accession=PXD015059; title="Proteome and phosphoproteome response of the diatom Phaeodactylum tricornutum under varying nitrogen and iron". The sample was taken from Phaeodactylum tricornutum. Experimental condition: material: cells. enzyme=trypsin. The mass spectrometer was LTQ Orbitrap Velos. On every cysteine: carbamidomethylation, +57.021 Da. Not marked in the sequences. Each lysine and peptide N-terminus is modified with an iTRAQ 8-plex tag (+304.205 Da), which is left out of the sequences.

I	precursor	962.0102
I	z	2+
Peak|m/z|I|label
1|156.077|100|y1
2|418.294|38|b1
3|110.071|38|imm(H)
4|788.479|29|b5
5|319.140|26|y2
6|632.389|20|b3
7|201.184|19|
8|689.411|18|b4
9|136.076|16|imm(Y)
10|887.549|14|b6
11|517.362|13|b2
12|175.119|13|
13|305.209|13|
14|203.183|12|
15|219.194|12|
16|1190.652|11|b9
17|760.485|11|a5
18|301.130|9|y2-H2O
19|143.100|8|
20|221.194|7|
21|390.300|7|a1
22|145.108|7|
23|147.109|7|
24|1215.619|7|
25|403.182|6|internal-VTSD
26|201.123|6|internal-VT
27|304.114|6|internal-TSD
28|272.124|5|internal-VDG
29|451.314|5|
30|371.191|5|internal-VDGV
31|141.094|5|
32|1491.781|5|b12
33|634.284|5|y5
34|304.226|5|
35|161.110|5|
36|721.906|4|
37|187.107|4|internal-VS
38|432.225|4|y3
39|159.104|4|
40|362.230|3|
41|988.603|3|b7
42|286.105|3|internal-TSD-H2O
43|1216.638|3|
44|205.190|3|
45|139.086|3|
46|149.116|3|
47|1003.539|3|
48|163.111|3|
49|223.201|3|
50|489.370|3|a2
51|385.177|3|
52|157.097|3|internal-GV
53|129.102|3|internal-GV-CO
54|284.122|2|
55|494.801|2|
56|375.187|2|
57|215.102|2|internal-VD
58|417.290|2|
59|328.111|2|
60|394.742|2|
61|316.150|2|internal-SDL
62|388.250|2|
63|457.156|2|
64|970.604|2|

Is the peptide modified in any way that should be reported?
No, nothing to report.

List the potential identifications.
LVDGVVTSDVSDLYH
Est. probability: 0.99

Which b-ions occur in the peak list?
b1, b2, b3, b4, b5, b6, b7, b9 and b12.

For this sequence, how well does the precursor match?
By calculation the m/z is 962.0043, which means an error of +6.2 ppm.

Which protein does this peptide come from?
C-CAP/cofactor C-like domain-containing protein (PTTT1_LOCUS8434, A0A8J9T702), residues 123 to 137.